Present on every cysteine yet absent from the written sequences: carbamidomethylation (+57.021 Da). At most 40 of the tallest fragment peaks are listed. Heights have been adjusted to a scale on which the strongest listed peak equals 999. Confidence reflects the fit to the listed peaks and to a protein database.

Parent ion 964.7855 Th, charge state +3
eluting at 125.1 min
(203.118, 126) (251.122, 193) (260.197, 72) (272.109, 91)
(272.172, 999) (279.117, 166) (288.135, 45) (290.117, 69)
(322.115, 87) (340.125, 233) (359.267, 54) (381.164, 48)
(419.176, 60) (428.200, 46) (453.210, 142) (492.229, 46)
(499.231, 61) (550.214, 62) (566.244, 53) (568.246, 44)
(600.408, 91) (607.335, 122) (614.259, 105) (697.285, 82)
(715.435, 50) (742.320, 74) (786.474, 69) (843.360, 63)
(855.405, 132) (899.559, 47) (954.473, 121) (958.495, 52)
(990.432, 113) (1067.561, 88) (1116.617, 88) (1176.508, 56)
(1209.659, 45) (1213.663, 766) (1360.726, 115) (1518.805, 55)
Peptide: DSHIFQDFWQETAESLNTLDKDPR
Probability: 90%
Modified residues: none; Molecular formula: C127H186N34O44; Error: -0.5 ppm; Bonds covered: 7 of 23; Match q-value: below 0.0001; Species: Mus musculus
Assignments:
(203.118, 126)[?] (251.122, 193)[?] (260.197, 72)[?] (272.109, 91)[?]
(272.172, 999)[y2] (279.117, 166)[?] (288.135, 45)[?] (290.117, 69)[?]
(322.115, 87)[b3-H2O] (340.125, 233)[b3] (359.267, 54)[?] (381.164, 48)[?]
(419.176, 60)[?] (428.200, 46)[?] (453.210, 142)[b4] (492.229, 46)[?]
(499.231, 61)[?] (550.214, 62)[?] (566.244, 53)[?] (568.246, 44)[?]
(600.408, 91)[?] (607.335, 122)[?] (614.259, 105)[?] (697.285, 82)[?]
(715.435, 50)[?] (742.320, 74)[?] (786.474, 69)[?] (843.360, 63)[b7]
(855.405, 132)[?] (899.559, 47)[?] (954.473, 121)[?] (958.495, 52)[y8]
(990.432, 113)[b8] (1067.561, 88)[?] (1116.617, 88)[?] (1176.508, 56)[b9]
(1209.659, 45)[?] (1213.663, 766)[?] (1360.726, 115)[?] (1518.805, 55)[?]
Probably mixed in: FMMGTFPGCLADQIVLK [z=2] - 260.197 = y2, 279.117 = b2, 359.267 = y3, 600.408 = y5, 715.435 = y6, 786.474 = y7, 899.559 = y8, 1213.663 = y11, 1360.726 = y12, 1518.805 = y14

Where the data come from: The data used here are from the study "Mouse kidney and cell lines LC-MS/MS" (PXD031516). The specimen is from Mus musculus. Experimental condition: genotype: wild type. Proteolysis: trypsin. Fragmentation technique: HCD.